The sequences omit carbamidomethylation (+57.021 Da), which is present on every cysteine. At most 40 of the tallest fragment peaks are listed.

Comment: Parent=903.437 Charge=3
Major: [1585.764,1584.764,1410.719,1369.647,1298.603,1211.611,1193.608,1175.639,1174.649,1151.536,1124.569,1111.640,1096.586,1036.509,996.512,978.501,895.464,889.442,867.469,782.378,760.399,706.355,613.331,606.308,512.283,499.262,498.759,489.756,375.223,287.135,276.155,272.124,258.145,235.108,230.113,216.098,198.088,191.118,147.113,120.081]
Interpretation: [Carbamyl]-DLARPGEITQSQAFDFEFTHVEK
Confidence in the match: 99%
Also possible: none in contention
Formula: C120H178N32O40; Monoisotopic mass: 2707.2878 Da; Bonds covered: 18 of 22; From protein: Vacuolar protein sorting-associated protein 26B (VPS26B, Q4G0F5); Location: 92-114; Species: Homo sapiens; Neutral mass: 2707.289 Da; Stretches of unproven order: D1-L2, A3-R4, P5-E7
Fragment ions:
  147.11 y(1)+
  276.16 y(2)+
  375.22 y(3)+
  512.28 y(4)+
  613.33 y(5)+
  760.40 y(6)+
  889.44 y(7)+
  1036.51 y(8)+
  1151.54 y(9)+
  1298.60 y(10)+
  1369.65 y(11)+
  272.12 b(2)+
  499.26 b(4)+
  782.38 b(7)+
  895.46 b(8)+
  996.51 b(9)+
  498.76 b(9)++
  1124.57 b(10)+
  1211.61 b(11)+
  606.31 b(11)++
  258.15 y(2)-H2O+
  978.50 b(9)-H2O+
  489.76 b(9)-H2O++
  867.47 a(8)+
  198.09 internal QS-H2O
  216.10 internal QS
  230.11 internal TQ
  287.14 internal SQA
  120.08 Imm-F

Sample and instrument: Sample source (organism): Homo sapiens. Enzyme used for proteolysis: trypsin. Fragmentation mode: HCD.